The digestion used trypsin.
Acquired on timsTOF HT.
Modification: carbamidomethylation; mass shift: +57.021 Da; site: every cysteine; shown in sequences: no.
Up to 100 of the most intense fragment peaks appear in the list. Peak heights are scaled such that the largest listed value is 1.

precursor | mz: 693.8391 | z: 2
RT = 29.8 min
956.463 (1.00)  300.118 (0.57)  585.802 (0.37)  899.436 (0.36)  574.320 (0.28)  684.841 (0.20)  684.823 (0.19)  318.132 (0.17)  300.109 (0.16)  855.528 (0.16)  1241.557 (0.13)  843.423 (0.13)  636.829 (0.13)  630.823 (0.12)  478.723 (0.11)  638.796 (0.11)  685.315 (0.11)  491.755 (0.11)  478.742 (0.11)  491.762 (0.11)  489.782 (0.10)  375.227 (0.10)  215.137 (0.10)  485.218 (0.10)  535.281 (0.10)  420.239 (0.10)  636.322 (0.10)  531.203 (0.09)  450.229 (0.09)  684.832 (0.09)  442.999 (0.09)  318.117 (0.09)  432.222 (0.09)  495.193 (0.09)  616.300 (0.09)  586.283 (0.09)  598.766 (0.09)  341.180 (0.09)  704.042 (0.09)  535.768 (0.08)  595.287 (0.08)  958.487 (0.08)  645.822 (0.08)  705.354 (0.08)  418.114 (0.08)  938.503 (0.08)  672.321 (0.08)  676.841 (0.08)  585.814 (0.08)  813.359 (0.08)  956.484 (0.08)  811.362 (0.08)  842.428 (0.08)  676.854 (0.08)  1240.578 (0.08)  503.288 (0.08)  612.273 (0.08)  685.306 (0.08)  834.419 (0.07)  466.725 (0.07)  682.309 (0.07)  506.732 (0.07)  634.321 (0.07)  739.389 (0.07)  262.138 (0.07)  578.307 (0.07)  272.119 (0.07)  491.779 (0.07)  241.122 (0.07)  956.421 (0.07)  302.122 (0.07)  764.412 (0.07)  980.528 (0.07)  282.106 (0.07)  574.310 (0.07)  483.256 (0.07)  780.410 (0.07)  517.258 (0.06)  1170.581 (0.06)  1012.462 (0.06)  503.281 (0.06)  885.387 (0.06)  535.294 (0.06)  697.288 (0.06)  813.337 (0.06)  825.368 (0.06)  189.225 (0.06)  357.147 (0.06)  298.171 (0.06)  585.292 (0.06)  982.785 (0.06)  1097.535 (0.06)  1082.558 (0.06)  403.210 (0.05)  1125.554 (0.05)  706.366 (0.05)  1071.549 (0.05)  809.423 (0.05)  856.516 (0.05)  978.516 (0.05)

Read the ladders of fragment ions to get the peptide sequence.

Precursor m/z 693.8391 at 2+ works out to 1385.664 Da neutral mass.

y series, C-terminal end first, starting from the mass of water plus a proton (19.018):
y2 262.138: +243.120 = tentatively D + K, or G + W, or R + S, order unknown
y3 375.227: +113.089 = L/I
y4 503.281: +128.054 = Q
y5 574.320: +71.039 = A
y6 705.354: +131.034 = M
y7 842.428: +137.074 = H
y8 899.436: +57.008 = G
y9 956.463: +57.027 = G
y11 1170.581: +214.118 = tentatively L/I + T, order unknown
Intact peptide (MH+) less the final y ion: 216.09 = tentatively D + T, or E + S, order unknown

Stepping through the b ions from the N-terminus, beginning from a proton (1.007):
b? 318.132: +317.125 = tentatively M + W, order unknown
b? 682.309: +364.177 = a gap (residues unknown)
b? 813.359: +131.050 = M
b? 1012.462: +199.103 = tentatively A + Q, order unknown
b? 1125.554: +113.092 = L/I
b? 1240.578: +115.024 = D
Last b ion to whole peptide (MH+, less water): 128.08 = K

Between the cleavages of b 318.132 and y 1170.581, by the precursor mass: 101.03 = T
Between the cleavages of b 318.132 and y 956.463, by the precursor mass: 113.08 = L/I

These steps get as far as <gap 216.09>TLGGHMAQLDK, leaving the gaps open. Read L as L or I.

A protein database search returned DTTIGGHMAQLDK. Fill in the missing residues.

The gap of 216.09 is DT, calculated 216.075.
Peptide mass: 1385.661 Da (calculated).

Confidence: very high
Ion assignments:
262.138	y2
375.227	y3
503.281	y4
574.320	y5
705.354	y6
842.428	y7
899.436	y8
450.229	y8++
956.463	y9
478.742	y9++
535.281	y10++
1170.581	y11
585.802	y11++
636.322	y12++
318.132	b3
682.309	b7
813.359	b8
1012.462	b10
506.732	b10++
1125.554	b11
1240.578	b12
300.118	b3-H2O
612.273	b12-NH3++
684.832	p-H2O++
685.315	p-NH3++
636.829	y12++ iso1